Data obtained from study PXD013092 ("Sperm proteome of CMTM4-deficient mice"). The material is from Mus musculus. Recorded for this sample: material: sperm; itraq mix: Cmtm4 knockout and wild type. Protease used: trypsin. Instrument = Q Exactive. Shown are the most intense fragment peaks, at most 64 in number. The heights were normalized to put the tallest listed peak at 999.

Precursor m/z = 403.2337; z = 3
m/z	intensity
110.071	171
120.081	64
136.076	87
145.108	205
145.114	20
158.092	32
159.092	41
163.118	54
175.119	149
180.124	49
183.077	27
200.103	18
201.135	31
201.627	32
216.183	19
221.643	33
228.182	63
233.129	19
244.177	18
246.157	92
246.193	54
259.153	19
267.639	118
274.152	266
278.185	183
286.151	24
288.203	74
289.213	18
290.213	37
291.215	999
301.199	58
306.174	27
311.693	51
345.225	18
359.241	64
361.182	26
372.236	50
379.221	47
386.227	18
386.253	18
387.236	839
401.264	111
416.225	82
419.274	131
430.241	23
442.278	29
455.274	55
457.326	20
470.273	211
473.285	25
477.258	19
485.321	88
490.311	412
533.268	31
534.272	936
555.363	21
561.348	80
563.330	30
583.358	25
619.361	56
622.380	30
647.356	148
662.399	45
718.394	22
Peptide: (itraq4)-EIM(ox)IAAQK(itraq4), probability 90%
Formula: C47[13C]6H94N12[15N]2O15S
Precursor mass error: -7.7 ppm
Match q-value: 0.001
Ions assigned: 145.11 (tag ion) | 200.10 (int(AQ)) | 201.63 (y_2-NH3(2+)) | 246.16 (a_1) | 274.15 (b_1) | 291.22 (y_1) | 359.24 (a_2) | 387.24 (b_2) | 401.26 (y_2-H2O) | 419.27 (y_2) | 470.27 (b_3-CH4SO) | 473.29 (y_3-NH3) | 490.31 (y_3) | 534.27 (b_3) | 561.35 (y_4) | 583.36 (b_4-CH4SO) | 619.36 (a_4) | 647.36 (b_4) | 718.39 (b_5)